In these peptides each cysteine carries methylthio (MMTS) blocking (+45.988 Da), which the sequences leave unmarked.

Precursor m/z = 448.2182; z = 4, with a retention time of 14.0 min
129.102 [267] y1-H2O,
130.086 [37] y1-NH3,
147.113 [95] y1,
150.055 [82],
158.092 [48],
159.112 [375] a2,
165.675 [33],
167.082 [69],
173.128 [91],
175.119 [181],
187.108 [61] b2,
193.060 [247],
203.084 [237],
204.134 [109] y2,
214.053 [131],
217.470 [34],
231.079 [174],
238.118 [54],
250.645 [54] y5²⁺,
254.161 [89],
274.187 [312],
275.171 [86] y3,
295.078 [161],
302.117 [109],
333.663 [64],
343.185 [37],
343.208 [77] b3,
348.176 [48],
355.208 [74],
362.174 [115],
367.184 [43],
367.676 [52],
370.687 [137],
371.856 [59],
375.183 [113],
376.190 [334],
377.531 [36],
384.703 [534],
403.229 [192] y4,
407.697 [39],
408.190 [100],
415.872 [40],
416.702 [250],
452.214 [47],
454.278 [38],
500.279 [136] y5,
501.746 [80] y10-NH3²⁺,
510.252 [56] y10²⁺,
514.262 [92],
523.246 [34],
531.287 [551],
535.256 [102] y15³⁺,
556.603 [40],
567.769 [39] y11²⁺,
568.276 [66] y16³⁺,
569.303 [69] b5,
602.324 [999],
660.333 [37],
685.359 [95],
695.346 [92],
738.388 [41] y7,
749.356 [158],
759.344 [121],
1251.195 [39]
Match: SVRPESN(+0.98)GSHHTPQAGK
Assignment confidence: 98%
Other contenders: none close
Modifications: deamidation on N7
Precursor mass error: -3.7 ppm
Precursor neutral mass: 1788.844 Da

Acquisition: Organism(s): Marchantia polymorpha. Protein cleavage by trypsin. Instrument: Orbitrap Exploris 480 (fragmentation by HCD).